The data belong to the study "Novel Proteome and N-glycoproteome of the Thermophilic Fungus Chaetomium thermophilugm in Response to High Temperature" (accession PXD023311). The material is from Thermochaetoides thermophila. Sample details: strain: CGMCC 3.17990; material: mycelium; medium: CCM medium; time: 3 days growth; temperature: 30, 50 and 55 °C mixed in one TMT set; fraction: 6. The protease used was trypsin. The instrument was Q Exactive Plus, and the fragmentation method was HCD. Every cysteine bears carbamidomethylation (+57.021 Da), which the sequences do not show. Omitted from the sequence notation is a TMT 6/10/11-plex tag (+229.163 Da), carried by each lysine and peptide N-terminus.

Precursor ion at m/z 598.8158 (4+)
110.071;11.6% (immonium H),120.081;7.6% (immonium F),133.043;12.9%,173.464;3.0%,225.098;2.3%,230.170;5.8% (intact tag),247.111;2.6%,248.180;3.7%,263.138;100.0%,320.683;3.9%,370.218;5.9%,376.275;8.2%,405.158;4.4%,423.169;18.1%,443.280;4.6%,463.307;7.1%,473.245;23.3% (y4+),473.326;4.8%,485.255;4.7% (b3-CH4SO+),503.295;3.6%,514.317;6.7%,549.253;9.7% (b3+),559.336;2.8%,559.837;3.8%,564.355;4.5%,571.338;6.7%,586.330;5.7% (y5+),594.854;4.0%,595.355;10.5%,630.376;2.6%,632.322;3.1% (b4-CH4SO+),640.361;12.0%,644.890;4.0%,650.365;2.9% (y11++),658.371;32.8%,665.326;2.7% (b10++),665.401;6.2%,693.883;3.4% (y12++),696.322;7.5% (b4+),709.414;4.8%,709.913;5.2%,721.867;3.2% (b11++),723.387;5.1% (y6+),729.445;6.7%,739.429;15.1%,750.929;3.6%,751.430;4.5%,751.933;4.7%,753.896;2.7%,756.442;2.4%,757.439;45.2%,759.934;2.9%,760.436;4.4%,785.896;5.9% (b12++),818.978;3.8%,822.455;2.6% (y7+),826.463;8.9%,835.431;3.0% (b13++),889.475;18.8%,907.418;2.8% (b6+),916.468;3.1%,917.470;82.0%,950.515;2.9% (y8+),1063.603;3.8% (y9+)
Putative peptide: GM[Oxidation]DFPNVSHVIQVHLPSNR
Conf.: firm, 99%
Monoisotopic mass: 2391.2320 Da | Intensity explained: 19% | Backbone bonds with an ion: 11 of 18 | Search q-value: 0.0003 | From protein: ATP-dependent RNA helicase (CTHT_0033080, G0S5I5) | Location: 420-438 | Neutral mass: 2391.234 Da